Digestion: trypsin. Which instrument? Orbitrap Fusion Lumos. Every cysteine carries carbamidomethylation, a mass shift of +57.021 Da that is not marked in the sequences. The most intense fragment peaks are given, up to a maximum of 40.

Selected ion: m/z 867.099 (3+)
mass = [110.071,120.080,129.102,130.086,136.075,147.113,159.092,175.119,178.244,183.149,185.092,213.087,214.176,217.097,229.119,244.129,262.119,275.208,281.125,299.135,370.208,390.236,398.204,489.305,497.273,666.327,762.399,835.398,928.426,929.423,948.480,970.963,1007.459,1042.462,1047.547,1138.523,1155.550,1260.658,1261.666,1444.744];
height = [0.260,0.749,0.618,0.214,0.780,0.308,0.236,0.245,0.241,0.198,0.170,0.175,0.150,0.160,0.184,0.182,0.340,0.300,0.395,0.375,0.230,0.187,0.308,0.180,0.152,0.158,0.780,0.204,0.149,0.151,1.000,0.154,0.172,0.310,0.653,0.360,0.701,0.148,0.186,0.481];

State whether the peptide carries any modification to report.
Negative.

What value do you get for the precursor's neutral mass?
A neutral mass of 2598.275 Da follows from (m/z − 1.00728) × 3.

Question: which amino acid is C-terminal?
Lysine [K].

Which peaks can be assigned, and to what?
948.480 y8; 762.399 y7; 120.080 Imm-F; 1155.550 b9; 1047.547 y9; 129.102 y1-H2O; 1444.744 y13; 281.125 internal-PSN-H2O; 299.135 internal-PSN; 1138.523 b9-NH3; 262.119 b2; 1042.462 b8; 147.113 y1; 398.204 internal-PSNV; 275.208 y2; 159.092 Imm-W; 130.086 y1-NH3; 390.236 y3; 1261.666 y11 13C; 244.129 internal-DK; 489.305 y4; 185.092 internal-PS; 666.327 b5; 497.273 internal-PSNVV; 929.423 b7 13C; 928.426 b7; 1260.658 y11

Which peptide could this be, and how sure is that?
FNFKEFDNLPSNVVWGTDVDKK 99%